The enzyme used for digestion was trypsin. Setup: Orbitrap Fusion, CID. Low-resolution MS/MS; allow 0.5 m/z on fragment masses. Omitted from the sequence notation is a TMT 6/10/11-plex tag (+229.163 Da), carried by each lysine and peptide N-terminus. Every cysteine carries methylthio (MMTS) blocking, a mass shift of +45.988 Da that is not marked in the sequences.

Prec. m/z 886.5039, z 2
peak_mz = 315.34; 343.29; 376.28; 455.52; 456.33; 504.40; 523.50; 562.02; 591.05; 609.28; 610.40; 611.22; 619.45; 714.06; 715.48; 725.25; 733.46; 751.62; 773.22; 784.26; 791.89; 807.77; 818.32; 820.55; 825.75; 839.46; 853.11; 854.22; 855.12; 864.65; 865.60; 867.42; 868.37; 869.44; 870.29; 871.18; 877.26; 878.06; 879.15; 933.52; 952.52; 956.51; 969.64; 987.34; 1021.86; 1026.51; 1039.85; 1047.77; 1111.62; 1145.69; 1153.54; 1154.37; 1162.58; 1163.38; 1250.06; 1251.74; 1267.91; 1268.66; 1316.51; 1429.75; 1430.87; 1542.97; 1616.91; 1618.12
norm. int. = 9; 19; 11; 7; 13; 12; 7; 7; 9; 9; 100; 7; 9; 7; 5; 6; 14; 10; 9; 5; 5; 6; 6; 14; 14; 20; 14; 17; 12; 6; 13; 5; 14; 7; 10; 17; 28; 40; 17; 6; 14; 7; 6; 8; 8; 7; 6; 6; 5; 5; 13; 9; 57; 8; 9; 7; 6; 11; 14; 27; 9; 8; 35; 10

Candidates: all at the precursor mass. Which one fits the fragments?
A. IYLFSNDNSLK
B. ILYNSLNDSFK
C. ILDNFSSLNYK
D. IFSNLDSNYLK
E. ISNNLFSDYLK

B, that is, ILYNSLNDSFK. Ion matches (b and y): 7 for A, 20 for B, 7 for C, 5 for D and 5 for E.

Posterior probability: 0.99
Peak annotations:
| m/z | ion |
|---|---|
| 315.34 | a1 |
| 343.29 | b1 |
| 376.28 | y1 |
| 456.33 | b2 |
| 523.50 | y2 |
| 610.40 | y3 |
| 611.22 | y3 13C |
| 619.45 | b3 |
| 715.48 | b4-H2O |
| 733.46 | b4 |
| 820.55 | b5 |
| 839.46 | y5 |
| 933.52 | b6 |
| 952.52 | y6 |
| 1047.77 | b7 |
| 1145.69 | b8-NH3 |
| 1153.54 | y8 |
| 1154.37 | y8 13C |
| 1162.58 | b8 |
| 1163.38 | b8 13C |
| 1429.75 | y10 |
| 1430.87 | y10 13C |